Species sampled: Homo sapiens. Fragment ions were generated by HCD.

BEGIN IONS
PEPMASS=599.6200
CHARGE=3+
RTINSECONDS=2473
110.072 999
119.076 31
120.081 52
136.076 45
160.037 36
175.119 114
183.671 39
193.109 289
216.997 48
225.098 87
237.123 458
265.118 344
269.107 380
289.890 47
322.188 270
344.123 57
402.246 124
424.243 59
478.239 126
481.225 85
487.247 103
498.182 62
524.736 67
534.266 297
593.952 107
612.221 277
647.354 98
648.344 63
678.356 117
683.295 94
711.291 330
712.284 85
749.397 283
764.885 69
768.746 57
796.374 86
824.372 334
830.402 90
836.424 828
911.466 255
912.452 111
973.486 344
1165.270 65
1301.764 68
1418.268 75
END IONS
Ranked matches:
- HMNDNVLHSAFEVGAR	very high, 99%
Elemental formula: C76H117N25O24S
Calculated mass: 1795.8424 Da
Share of listed intensity explained: 65%
From protein: GDP-L-fucose synthase (GFUS, Q13630)
Protein positions: 92-107
Measured neutral mass: 1795.838 Da
Residues the ladder does not order: N3-D4, F11-E12, V13-A15
Fragment assignments: 110.072 imm. H, 120.081 imm. F, 175.119 y(1), 225.098 internal HS, 269.107 b(2), 344.123 internal NDN, 402.246 y(4), 478.239 y(9)-H2O++, 481.225 b(8)++, 487.247 y(9)++, 498.182 b(4), 524.736 b(9)++, 593.952 precursor-NH3+++, 612.221 b(5), 678.356 y(6), 683.295 a(6), 711.291 b(6), 749.397 y(7), 764.885 y(14)++, 796.374 a(7), 824.372 b(7), 830.402 y(15)++, 836.424 y(8), 973.486 y(9)